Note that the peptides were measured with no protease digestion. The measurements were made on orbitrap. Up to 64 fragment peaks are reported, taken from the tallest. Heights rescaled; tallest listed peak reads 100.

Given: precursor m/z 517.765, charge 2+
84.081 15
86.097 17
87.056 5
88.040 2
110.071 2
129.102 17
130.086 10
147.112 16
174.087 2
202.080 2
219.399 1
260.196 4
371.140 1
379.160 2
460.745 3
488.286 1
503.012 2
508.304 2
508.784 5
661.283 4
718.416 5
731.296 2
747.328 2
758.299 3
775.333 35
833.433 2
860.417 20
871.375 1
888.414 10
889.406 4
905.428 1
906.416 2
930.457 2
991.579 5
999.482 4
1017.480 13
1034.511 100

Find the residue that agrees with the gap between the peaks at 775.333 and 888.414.
The spacing of 113.081 matches leucine or isoleucine (L/I), whose residue mass is 113.084.

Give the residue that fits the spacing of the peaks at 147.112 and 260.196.
Here the gap is 113.084, a match for leucine or isoleucine (L/I) with its residue mass of 113.084.

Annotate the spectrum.
84.081,Imm-K-NH3
86.097,Imm-L/I
87.056,a1
88.040,Imm-D
129.102,y1-H2O
130.086,y1-NH3
147.112,y1
174.087,a2
202.080,b2
260.196,y2
379.160,b7-H2O²⁺
460.745,y8²⁺
661.283,b6
718.416,y6
758.299,b7-NH3
775.333,b7
833.433,y7
860.417,a8
871.375,b8-NH3
888.414,b8

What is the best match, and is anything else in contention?
NSDRSTNLK
Match confidence: 0.99

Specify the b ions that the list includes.
b2, b6, b7 and b8.

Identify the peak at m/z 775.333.
You are looking at b7 at m/z 775.333, which corresponds to the first 7 residues (NSDRSTN), charge 1+.

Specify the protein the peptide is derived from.
Scaffold attachment factor B1 (SAFB, Q15424), residues 506 to 514.

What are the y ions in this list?
y1, y2, y6, y7 and y8.